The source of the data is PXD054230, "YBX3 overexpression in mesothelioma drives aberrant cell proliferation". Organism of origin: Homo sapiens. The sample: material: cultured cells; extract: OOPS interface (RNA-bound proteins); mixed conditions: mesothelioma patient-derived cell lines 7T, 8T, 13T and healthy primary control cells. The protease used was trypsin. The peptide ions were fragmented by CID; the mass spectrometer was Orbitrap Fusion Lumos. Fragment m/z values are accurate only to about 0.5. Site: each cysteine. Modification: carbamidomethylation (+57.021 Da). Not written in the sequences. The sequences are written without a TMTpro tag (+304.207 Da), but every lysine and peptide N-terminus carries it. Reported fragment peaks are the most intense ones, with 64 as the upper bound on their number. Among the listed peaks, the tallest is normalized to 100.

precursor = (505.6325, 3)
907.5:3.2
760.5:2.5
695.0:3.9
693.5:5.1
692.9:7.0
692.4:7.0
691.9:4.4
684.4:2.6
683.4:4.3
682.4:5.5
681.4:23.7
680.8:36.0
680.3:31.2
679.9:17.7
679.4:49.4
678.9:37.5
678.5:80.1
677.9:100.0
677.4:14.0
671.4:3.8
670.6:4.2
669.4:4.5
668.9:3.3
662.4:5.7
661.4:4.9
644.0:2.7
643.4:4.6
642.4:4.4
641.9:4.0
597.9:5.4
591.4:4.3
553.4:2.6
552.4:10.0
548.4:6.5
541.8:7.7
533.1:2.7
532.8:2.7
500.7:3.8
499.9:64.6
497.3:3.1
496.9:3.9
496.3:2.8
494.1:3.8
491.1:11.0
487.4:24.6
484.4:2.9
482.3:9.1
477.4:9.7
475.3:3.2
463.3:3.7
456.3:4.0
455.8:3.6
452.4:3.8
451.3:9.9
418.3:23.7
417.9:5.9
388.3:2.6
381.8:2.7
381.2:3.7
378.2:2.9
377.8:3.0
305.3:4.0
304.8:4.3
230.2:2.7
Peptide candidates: {"FRPEETK": "probable, 95%"}
Mass error: +0.5 ppm
Matched intensity: 15%
Cleavages seen: 3 of 6
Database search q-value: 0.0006
Taxon: Homo sapiens
Neutral mass: 1513.876 Da
Stretches of unproven order: F1-R2, P3-E5
Peak assignments:
y1: 451.3
b5^2: 482.3
prec-H2O^3: 499.9
y2: 552.4
y2 13C: 553.4
a3: 677.4
y5: 907.5